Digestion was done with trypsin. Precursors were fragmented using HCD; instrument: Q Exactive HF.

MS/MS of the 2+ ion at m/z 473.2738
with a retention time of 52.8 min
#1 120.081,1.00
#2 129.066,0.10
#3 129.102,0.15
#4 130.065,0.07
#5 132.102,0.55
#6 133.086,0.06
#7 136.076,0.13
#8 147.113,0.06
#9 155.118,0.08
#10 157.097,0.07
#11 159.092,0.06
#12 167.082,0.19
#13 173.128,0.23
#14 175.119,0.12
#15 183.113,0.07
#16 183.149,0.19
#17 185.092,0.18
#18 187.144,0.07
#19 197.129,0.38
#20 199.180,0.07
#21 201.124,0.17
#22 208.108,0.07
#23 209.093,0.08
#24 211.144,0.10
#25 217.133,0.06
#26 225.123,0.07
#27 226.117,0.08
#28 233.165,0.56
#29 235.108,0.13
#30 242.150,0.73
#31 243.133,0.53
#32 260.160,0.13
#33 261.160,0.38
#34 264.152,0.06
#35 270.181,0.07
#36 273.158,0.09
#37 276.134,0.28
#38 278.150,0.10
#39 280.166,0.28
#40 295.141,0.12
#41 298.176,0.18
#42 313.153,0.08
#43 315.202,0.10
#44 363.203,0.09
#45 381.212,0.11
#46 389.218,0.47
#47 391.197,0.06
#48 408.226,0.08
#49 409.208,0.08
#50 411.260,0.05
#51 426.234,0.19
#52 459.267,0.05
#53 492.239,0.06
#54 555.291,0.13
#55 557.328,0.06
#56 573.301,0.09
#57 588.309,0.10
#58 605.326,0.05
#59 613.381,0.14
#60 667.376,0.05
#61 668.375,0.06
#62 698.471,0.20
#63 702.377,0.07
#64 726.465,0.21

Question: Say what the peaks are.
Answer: 132.10 -> y1, 260.16 -> y2, 557.33 -> y5, 261.16 -> b2, 389.22 -> b3, 573.30 -> b5, 242.15 -> y2-H2O, 243.13 -> y2-NH3, 667.38 -> y6-H2O, 555.29 -> b5-H2O, 668.38 -> b6-H2O, 233.17 -> a2, 280.17 -> int(PSI-H2O), 295.14 -> int(QPS-H2O), 298.18 -> int(PSI), 313.15 -> int(QPS), 426.23 -> int(QPSI), 120.08 -> imm. F

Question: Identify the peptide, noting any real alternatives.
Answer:
1. LFQPSIQL (prob. 98%)

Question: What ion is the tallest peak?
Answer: Peak m/z 120.081 -> imm. F: the immonium ion of phenylalanine.

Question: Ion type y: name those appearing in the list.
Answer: y1, y2 and y5.

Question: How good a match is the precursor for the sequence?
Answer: -0.1 ppm, based on a calculated m/z of 473.2738.

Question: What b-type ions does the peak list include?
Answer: b2, b3 and b5.